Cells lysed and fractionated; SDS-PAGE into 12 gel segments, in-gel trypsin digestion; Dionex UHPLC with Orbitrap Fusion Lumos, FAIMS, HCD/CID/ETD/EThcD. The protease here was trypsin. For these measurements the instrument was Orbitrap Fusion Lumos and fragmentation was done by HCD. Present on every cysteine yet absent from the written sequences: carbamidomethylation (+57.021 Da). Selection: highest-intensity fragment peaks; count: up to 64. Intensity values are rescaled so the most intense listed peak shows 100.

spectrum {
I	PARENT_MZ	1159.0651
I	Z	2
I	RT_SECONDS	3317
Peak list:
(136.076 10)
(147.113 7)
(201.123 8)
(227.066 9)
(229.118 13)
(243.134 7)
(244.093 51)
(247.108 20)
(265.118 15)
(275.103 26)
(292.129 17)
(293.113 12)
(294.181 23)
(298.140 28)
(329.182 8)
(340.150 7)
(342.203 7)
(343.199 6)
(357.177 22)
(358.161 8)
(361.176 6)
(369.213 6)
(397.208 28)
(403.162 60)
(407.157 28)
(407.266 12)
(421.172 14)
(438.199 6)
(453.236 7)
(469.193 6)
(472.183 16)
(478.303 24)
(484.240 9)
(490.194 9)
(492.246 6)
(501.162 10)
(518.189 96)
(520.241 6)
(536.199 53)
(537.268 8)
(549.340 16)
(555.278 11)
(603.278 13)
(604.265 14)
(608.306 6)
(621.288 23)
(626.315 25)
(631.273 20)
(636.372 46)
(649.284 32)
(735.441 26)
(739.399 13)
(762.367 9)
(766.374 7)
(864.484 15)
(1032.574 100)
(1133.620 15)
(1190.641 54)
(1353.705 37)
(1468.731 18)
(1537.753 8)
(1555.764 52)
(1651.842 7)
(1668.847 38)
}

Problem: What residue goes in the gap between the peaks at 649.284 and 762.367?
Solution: The match is leucine or isoleucine (L/I): gap 113.083, residue mass 113.084.

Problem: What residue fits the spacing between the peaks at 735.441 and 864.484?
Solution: Delta = 129.043; match: glutamate (E) (residue mass 129.043).

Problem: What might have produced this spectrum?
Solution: EYQDILSDYGTPAEVSAALFK, 99%

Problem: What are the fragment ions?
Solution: 136.076: immonium Y, 147.113: y1, 201.123: int LS, 229.118: int DI, 244.093: int QD, 265.118: a2, 275.103: b2-H2O, 292.129: int YQ, 293.113: b2, 294.181: y2, 298.140: int PAE, 329.182: int VSAA, 342.203: int DIL, 343.199: int SAAL, 357.177: int QDI, 397.208: int PAEV, 403.162: b3-H2O, 407.157: int YQD, 407.266: y3, 421.172: b3, 478.303: y4, 484.240: int PAEVS, 518.189: b4-H2O, 520.241: int YQDI, 536.199: b4, 549.340: y5, 555.278: int PAEVSA, 621.288: a5, 631.273: b5-H2O, 636.372: y6, 649.284: b5, 735.441: y7, 762.367: b6, 864.484: y8, 1032.574: y10, 1133.620: y11, 1190.641: y12, 1353.705: y13, 1468.731: y14, 1537.753: y15-H2O, 1555.764: y15, 1668.847: y16

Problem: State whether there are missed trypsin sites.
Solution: No, none.